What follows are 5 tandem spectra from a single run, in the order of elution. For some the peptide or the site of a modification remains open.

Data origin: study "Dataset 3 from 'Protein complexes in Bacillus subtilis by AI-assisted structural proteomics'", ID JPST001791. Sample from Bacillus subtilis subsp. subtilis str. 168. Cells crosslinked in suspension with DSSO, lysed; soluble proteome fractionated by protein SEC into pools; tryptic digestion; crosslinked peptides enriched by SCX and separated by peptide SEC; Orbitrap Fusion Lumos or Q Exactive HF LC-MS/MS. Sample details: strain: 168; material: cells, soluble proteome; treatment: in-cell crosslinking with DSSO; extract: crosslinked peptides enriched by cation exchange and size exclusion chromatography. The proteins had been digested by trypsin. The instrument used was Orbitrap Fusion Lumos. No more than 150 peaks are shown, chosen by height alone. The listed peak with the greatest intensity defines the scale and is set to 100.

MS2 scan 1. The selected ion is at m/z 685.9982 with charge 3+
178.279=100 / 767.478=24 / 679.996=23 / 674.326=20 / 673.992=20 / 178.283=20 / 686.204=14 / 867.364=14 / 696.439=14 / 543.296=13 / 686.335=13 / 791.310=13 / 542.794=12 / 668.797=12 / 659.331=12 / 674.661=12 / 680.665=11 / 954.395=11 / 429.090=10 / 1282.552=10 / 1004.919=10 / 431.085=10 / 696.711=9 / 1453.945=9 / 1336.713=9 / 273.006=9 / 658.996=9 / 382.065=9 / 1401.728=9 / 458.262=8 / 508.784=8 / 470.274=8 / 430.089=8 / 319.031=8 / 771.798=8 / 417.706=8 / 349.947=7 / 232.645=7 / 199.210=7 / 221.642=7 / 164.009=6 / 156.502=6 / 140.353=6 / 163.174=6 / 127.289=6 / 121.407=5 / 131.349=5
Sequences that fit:
1. VRDVILAM[Oxidation]TSSTDSQM[Oxidation]NR, 0.90
Fragment assignments:
* 470.274 = b(4)
* 542.794 = b(10)-H2O 2+
* 543.296 = b(10)-H2O 2+ 13C
* 679.996 = prec-H2O 3+
* 696.439 = b(6)
* 767.478 = b(7)
* 867.364 = y(7)
* 954.395 = y(8)

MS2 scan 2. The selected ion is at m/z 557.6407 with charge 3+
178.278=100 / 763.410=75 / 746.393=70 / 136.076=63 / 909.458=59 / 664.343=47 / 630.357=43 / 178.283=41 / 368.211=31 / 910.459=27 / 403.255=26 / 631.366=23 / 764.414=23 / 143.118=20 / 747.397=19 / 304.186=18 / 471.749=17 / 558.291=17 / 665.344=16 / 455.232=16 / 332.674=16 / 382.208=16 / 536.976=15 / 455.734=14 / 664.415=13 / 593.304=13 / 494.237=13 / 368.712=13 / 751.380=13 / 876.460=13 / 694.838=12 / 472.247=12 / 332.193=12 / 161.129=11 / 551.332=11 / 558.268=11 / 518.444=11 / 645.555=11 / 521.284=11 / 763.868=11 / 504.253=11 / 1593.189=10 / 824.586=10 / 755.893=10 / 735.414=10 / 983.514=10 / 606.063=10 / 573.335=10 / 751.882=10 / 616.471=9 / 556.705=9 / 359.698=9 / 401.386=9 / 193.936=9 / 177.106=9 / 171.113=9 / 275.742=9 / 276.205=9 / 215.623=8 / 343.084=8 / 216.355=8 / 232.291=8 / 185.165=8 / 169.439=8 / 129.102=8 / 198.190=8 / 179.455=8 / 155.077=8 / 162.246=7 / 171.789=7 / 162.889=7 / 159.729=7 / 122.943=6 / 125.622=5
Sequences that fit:
1. RPPTVIMM[Oxidation]VGLQGAGK, 0.85
2. RPPTVIM[Oxidation]MVGLQGAGK, 0.05
Positional isomers that this scan does not fully resolve.
Fragment assignments under the best match:
* 129.102 = y(1)-H2O
* 332.193 = y(4)
* 471.749 = b(8) 2+
* 472.247 = b(8) 2+ 13C
* 504.253 = y(10) 2+
* 521.284 = b(9) 2+
* 551.332 = b(5)
* 573.335 = y(6)
* 630.357 = y(7)
* 631.366 = y(7) 13C
* 664.415 = b(6)
* 876.460 = y(9)

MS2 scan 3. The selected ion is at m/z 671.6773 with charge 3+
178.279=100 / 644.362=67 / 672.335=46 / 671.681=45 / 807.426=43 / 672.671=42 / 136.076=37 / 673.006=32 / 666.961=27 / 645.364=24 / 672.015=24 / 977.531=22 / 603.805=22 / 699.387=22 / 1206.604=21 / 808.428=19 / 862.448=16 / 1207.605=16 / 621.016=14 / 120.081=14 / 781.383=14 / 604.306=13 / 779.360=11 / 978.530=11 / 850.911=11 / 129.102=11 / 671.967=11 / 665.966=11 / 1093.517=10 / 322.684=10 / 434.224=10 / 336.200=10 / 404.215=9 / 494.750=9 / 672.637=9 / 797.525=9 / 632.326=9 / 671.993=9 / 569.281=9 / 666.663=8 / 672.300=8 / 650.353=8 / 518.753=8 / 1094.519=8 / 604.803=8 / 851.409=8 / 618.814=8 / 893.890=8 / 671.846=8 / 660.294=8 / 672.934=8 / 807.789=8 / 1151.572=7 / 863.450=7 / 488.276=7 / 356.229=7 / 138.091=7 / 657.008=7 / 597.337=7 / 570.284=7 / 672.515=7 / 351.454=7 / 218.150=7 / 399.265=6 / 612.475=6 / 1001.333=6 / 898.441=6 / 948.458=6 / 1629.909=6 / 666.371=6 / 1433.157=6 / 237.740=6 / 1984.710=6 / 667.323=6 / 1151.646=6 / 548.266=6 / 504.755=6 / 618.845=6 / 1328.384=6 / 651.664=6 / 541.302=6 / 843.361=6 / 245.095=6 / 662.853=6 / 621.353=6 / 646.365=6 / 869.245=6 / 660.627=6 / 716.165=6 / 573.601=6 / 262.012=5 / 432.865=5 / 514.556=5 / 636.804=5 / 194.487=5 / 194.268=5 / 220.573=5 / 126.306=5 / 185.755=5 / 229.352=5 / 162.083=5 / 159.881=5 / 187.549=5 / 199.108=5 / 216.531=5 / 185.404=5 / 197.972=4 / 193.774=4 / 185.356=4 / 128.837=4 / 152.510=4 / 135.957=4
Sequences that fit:
1. KLNPM[+15.9949]VYC[+71.0371]GLYPIDTAK, 0.90
Fragment assignments:
* 129.102 = y(1)-H2O
* 136.076 = immonium Y
* 218.150 = y(2)
* 322.684 = y(6) 2+
* 356.229 = b(3)
* 404.215 = y(7) 2+
* 434.224 = y(4)
* 518.753 = b(8) 2+
* 603.805 = b(10) 2+
* 604.306 = b(10) 2+ 13C
* 604.803 = b(10) 2+ 13C2
* 644.362 = y(6)
* 645.364 = y(6) 13C
* 646.365 = y(6) 13C2
* 671.681 = prec 3+
* 699.387 = b(6)
* 807.426 = y(7)
* 808.428 = y(7) 13C
* 862.448 = b(7)
* 863.450 = b(7) 13C
* 898.441 = b(15) 2+
* 977.531 = y(9)
* 978.530 = y(9) 13C
* 1093.517 = b(9)
* 1094.519 = b(9) 13C
* 1151.572 = y(10)
* 1206.604 = b(10)
* 1207.605 = b(10) 13C

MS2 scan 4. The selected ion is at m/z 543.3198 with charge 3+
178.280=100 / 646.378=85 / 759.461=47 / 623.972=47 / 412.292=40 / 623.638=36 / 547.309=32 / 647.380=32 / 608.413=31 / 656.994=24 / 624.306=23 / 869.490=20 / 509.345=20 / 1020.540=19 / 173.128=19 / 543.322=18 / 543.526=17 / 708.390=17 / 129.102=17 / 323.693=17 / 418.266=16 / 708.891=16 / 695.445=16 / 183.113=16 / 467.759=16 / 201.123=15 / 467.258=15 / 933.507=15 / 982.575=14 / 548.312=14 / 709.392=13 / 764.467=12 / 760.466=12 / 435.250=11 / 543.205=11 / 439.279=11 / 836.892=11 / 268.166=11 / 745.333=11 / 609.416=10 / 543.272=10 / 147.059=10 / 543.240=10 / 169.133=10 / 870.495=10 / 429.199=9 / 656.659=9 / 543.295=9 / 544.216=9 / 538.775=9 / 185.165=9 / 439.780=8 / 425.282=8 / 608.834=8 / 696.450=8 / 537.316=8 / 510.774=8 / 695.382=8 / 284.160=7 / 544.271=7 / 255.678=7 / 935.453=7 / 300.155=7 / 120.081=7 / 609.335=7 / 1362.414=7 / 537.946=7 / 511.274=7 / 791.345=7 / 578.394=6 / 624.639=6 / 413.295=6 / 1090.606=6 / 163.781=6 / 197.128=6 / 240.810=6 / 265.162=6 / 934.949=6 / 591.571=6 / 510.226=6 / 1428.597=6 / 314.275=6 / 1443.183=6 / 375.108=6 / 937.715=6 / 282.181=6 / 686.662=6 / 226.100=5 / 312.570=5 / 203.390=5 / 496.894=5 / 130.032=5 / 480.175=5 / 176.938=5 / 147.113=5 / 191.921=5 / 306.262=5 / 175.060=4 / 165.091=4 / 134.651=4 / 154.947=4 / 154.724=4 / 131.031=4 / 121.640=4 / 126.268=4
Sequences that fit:
1. KLGLPVSC[+71.0371]IVEATVK, 0.90
Fragment assignments:
* 129.102 = y(1)-H2O
* 147.113 = y(1)
* 169.133 = internal PV-CO
* 197.128 = internal PV
* 201.123 = y(4)-NH3 2+
* 268.166 = internal GLP
* 282.181 = b(3)-NH3
* 284.160 = internal PVS
* 300.155 = internal VEA
* 323.693 = y(6) 2+
* 412.292 = b(4)
* 413.295 = b(4) 13C
* 418.266 = y(4)
* 435.250 = b(8) 2+
* 467.258 = y(8) 2+
* 467.759 = y(8) 2+ 13C
* 509.345 = b(5)
* 510.774 = y(9) 2+
* 511.274 = y(9) 2+ 13C
* 537.316 = prec-H2O 3+
* 543.322 = prec 3+
* 547.309 = y(5)
* 548.312 = y(5) 13C
* 608.413 = b(6)
* 608.834 = y(11) 2+
* 609.335 = y(11) 2+ 13C
* 609.416 = b(6) 13C
* 646.378 = y(6)
* 647.380 = y(6) 13C
* 695.445 = b(7)
* 696.450 = b(7) 13C
* 759.461 = y(7)
* 760.466 = y(7) 13C
* 869.490 = b(8)
* 870.495 = b(8) 13C
* 933.507 = y(8)
* 982.575 = b(9)
* 1020.540 = y(9)

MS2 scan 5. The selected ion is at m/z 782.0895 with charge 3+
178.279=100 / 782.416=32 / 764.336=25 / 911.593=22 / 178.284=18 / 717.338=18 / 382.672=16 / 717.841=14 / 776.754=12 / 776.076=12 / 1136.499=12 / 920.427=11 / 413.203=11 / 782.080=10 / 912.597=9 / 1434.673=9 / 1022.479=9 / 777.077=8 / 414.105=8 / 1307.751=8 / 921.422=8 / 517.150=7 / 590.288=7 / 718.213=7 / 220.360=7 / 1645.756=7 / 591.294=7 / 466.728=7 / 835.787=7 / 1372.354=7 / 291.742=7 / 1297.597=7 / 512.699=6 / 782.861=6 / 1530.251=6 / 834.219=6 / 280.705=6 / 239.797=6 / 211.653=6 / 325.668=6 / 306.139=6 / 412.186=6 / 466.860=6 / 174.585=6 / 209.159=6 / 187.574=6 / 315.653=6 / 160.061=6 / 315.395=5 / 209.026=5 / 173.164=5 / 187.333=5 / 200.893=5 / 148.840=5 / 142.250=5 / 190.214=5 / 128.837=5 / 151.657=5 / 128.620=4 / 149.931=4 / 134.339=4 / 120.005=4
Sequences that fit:
1. GKVTIISVIPSIDTGVC[+71.0371]DAQTR, 0.60
2. other, 0.40
Fragment assignments:
* 382.672 = y(6) 2+
* 413.203 = internal PSID
* 590.288 = y(5)
* 717.338 = y(13) 2+
* 717.841 = y(13) 2+ 13C
* 764.336 = y(6)
* 911.593 = b(9)
* 912.597 = b(9) 13C
* 920.427 = y(8)
* 921.422 = y(8) 13C
* 1136.499 = y(10)